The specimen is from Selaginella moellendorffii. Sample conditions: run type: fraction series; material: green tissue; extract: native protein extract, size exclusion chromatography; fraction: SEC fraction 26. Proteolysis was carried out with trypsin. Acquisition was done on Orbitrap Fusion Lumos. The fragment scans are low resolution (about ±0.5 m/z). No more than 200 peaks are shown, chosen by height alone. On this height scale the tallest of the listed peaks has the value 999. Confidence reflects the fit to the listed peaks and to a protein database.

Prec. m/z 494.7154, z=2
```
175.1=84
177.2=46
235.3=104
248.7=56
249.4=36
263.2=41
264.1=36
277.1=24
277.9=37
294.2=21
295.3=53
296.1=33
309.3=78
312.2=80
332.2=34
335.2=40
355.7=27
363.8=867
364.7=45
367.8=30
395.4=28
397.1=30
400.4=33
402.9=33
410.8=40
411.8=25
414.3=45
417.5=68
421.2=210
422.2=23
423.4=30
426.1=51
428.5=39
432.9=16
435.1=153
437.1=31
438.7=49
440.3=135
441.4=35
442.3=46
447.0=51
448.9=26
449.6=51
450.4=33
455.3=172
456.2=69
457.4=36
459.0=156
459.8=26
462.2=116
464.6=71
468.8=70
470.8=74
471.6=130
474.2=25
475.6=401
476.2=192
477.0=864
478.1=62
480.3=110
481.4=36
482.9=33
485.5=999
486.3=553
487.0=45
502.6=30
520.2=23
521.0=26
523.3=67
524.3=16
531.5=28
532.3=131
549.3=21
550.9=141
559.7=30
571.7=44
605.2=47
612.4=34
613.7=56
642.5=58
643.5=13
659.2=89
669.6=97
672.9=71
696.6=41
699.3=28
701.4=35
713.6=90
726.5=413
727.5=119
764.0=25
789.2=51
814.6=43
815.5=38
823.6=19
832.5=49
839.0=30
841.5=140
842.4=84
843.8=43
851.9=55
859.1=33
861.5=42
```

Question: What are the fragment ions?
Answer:
ion	m/z
y1	175.1
a2	235.3
b2	263.2
y7^2	363.8
y8^2	421.2
y3	440.3
y3 isotope	441.4
precursor-H2O^2	485.5
b6	549.3
y5	612.4
b7-H2O	659.2
y6	669.6
y7	726.5
y7 isotope	727.5
b8	814.6
y8-H2O	823.6
y8	841.5
y8 isotope	842.4

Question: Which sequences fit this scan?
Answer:
1) FDGGDGQHR	confident, 99%

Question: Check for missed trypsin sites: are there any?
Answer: Zero.

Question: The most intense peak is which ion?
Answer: The signal at m/z 485.5 is annotated precursor-H2O^2: the whole peptide after loss of water.